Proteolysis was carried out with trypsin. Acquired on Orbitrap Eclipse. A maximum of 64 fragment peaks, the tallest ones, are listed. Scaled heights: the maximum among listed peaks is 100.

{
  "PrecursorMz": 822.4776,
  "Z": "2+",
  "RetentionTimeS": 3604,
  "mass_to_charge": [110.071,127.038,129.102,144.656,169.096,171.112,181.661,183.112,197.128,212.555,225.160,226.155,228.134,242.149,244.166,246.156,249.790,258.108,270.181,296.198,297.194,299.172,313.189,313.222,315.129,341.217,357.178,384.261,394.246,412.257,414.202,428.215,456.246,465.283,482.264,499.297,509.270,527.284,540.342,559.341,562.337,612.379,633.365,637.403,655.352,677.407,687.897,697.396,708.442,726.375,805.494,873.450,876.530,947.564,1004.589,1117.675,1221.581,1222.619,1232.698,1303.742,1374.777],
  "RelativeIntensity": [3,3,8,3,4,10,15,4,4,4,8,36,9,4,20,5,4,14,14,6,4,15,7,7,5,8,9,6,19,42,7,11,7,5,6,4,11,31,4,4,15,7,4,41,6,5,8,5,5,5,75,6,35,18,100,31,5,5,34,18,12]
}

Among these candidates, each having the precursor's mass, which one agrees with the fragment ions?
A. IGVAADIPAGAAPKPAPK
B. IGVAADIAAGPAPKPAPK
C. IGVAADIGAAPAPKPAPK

C, sequence IGVAADIGAAPAPKPAPK.

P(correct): 0.99
Annotated peaks:
ion	m/z
y1-H2O	129.102
int(AP)	169.096
b2	171.112
y2-H2O	226.155
int(GVA)	228.134
int(VAA)	242.149
y2	244.166
int(AAD)	258.108
b3	270.181
y3-H2O	297.194
int(GVAA)	299.172
int(IGAA)	313.189
a4	313.222
b4	341.217
int(VAAD)	357.178
a5	384.261
b5-H2O	394.246
b5	412.257
b6-H2O	509.270
b6	527.284
y12²⁺	559.341
int(PAPKPA)	562.337
y6	637.403
y15²⁺	687.897
b8	697.396
y7	708.442
y8	805.494
y9	876.530
y10	947.564
y11	1004.589
y12	1117.675
b14	1232.698
y14	1303.742
y15	1374.777